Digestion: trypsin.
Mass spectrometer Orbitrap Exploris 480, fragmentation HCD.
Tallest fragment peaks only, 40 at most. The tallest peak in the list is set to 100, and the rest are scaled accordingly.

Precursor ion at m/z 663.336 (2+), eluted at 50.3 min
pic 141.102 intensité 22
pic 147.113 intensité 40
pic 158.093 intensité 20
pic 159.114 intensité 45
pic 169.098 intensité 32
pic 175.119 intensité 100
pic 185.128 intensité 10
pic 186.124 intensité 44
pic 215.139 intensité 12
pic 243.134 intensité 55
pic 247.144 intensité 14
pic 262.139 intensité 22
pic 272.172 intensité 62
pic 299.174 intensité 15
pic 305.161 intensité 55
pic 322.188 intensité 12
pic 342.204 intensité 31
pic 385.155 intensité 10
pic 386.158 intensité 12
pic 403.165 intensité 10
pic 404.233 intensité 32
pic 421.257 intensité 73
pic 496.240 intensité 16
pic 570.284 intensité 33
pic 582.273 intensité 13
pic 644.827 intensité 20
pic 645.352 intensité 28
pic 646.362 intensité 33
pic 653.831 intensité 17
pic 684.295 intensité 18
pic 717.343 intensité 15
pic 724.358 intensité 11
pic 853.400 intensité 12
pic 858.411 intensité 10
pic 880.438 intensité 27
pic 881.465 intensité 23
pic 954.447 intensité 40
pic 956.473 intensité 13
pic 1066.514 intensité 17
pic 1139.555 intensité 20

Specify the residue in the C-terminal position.
Lysine (K).

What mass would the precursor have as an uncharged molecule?
Taking the proton mass 1.00728 off the m/z and then multiplying by 2 gives 1324.657 Da.

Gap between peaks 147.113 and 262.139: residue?
The interval measures 115.026 and matches aspartate (D), residue mass 115.027.

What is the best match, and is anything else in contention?
SVK[Carbamidomethyl]TEIDSFDK
Probability correct: 90%
Could also be: n/a

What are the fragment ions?
* 147.11 = y(1)
* 262.14 = y(2)
* 496.24 = y(4)
* 724.36 = y(6)
* 853.40 = y(7)
* 954.45 = y(8)
* 1139.56 = y(9)
* 570.28 = y(9)^2+
* 169.10 = b(2)-18
* 159.11 = a(2)

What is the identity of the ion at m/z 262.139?
The m/z 262.139 peak is y(2), meaning the last 2 residues (DK), charge 1+.

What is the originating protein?
Apolipophorins (A0A8R2AHC4), residues 711 to 721 (not unique: other genes encoding it, 2).

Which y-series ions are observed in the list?
y1, y2, y4, y6, y7, y8 and y9.